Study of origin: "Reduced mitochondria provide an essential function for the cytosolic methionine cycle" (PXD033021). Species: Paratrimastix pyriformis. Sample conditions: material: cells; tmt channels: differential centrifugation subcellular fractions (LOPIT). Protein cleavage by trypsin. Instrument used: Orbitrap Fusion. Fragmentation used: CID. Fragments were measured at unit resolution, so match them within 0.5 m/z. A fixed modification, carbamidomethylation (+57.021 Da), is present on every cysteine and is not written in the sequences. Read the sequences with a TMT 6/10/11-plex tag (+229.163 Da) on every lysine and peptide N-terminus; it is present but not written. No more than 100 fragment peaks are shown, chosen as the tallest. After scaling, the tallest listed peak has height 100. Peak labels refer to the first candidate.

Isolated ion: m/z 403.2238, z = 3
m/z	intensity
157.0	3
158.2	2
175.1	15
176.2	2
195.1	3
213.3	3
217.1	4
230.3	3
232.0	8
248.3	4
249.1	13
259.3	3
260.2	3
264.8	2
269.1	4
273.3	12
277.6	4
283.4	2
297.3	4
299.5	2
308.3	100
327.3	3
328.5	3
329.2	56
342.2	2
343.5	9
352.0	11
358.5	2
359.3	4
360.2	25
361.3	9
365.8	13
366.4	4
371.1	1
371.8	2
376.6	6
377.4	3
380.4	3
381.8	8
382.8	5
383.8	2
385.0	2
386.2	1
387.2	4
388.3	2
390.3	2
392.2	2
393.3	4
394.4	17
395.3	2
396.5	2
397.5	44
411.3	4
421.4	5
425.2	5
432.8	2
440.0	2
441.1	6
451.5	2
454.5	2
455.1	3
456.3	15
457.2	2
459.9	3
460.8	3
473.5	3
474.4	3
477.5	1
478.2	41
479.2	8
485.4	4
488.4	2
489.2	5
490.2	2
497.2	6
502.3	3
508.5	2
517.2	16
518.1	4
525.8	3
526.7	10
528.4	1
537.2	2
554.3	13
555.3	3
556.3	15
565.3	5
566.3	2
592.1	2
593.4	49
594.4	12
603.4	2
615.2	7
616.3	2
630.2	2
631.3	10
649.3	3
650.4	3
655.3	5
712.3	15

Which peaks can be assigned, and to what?
175.1 y1, 478.2 y4, 615.2 y5, 308.3 y5 2+, 456.3 b2, 593.4 b3, 365.8 b4 2+, 394.4 b5 2+, 517.2 b7 2+, 397.5 parent-H2O 3+, 457.2 b2 M+1, 479.2 y4 M+1, 594.4 b3 M+1, 616.3 y5 M+1

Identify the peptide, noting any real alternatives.
LIHHGMDR
Reliability: confident, 99%
Also possible: none close

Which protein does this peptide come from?
T-complex protein 1 subunit eta (PAPYR_10108, A0ABQ8U6R9), residues 26 to 33.